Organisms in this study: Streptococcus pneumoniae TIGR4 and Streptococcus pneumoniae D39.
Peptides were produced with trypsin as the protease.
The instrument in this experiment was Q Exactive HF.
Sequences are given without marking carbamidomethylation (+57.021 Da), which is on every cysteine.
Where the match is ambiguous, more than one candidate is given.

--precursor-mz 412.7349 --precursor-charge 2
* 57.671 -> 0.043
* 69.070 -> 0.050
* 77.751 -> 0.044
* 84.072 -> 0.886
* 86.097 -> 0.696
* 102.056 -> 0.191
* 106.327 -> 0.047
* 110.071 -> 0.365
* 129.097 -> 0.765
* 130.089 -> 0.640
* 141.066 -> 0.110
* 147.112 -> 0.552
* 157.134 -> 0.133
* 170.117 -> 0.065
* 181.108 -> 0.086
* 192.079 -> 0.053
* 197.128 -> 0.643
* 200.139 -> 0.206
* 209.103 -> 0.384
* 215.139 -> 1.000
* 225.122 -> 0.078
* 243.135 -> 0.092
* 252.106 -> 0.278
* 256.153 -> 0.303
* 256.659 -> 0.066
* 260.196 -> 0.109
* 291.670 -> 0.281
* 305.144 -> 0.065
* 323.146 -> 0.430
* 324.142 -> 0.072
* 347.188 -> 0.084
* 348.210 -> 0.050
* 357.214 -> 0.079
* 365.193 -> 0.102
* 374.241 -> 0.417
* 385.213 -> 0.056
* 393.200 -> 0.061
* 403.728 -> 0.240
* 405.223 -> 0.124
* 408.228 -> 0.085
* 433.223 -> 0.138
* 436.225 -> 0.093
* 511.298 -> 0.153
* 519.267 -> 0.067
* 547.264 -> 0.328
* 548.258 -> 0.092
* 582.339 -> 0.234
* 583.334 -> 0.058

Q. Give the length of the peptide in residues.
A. Residue count: 7.

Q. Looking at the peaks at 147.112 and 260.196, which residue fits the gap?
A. The separation is 113.084, consistent with leucine or isoleucine (L/I) at residue mass 113.084.

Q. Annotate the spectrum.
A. 147.112 y1 +K; 260.196 y2 +I; 374.241 y3 +N; 511.298 y4 +H; 256.153 y4^2+; 582.339 y5 +A; 291.670 y5^2+; 348.210 y6^2+ +L; 243.135 b2 +EL; 357.214 y3-17; 225.122 b2-18; 433.223 b4-18; 547.264 b5-18; 102.056 a1; 215.139 a2; 403.728 prec-18^2+; 181.108 int(AH-28); 209.103 int(AH); 323.146 int(AHN); 365.193 int(HNI); 86.097 immonium L/I; 110.071 immonium H

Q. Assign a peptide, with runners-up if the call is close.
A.
1. ELAHNIK, probability 99%

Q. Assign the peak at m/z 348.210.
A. At m/z 348.210: y6^2+, corresponding to the last 6 residues (LAHNIK), charge 2+.

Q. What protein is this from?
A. 1,4-beta-N-acetylmuramidase, putative (lytC, A0A0H2ZNC0, Streptococcus pneumoniae), residues 331 to 337.

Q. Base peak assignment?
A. The m/z 215.139 peak is a2, meaning the first 2 residues (EL), charge 1+, minus CO.